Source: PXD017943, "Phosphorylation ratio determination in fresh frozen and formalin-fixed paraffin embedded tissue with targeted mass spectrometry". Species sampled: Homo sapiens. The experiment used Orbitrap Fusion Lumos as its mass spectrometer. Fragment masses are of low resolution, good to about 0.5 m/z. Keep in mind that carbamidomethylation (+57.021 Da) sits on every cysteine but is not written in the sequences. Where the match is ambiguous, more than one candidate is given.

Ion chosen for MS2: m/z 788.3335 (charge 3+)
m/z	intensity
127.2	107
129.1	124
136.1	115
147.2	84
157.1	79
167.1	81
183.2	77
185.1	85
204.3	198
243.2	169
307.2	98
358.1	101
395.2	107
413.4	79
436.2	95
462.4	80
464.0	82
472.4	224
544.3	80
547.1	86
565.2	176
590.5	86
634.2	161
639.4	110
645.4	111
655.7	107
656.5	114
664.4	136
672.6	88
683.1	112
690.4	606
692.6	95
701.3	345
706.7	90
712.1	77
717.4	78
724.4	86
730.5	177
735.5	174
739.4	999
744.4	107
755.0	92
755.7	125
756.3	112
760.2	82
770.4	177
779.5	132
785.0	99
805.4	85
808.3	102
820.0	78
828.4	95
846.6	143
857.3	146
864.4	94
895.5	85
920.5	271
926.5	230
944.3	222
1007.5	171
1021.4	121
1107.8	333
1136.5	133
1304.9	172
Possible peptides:
#1 EQS(ph)HAEISPPAESGQAVEECK - 95%
Modified residues: phosphorylation on S3
Theoretical neutral mass: 2361.9784 Da
Precursor mass error: +0.1 ppm
Share of listed intensity explained: 36%
Backbone bonds with an ion: 10 of 20
From protein: A-kinase anchor protein 12 (AKAP12, Q02952)
Precursor neutral mass: 2361.979 Da
Residues the ladder does not order: E1-S8, P9-A11, G14-Q15
Fragment matches:
127.2	107	?
129.1	124	y(1)-18
136.1	115	?
147.2	84	y(1)
157.1	79	?
167.1	81	?
183.2	77	?
185.1	85	?
204.3	198	?
243.2	169	?
307.2	98	y(2)
358.1	101	?
395.2	107	?
413.4	79	?
436.2	95	y(3)
462.4	80	?
464.0	82	?
472.4	224	?
544.3	80	b(4)-18
547.1	86	?
565.2	176	y(4)
590.5	86	?
634.2	161	?
639.4	110	?
645.4	111	?
655.7	107	?
656.5	114	?
664.4	136	y(5)
672.6	88	?
683.1	112	?
690.4	606	?
692.6	95	?
701.3	345	y(13)^2+
706.7	90	?
712.1	77	?
717.4	78	y(6)-18
724.4	86	?
730.5	177	?
735.5	174	y(6)
739.4	999	y(20)-18^3+
744.4	107	?
755.0	92	?
755.7	125	prec-98^3+
756.3	112	?
760.2	82	?
770.4	177	?
779.5	132	?
785.0	99	?
805.4	85	?
808.3	102	?
820.0	78	?
828.4	95	?
846.6	143	?
857.3	146	?
864.4	94	b(8)-98
895.5	85	?
920.5	271	y(8)
926.5	230	?
944.3	222	b(8)-18
1007.5	171	y(9)
1021.4	121	?
1107.8	333	?
1136.5	133	y(10)
1304.9	172	?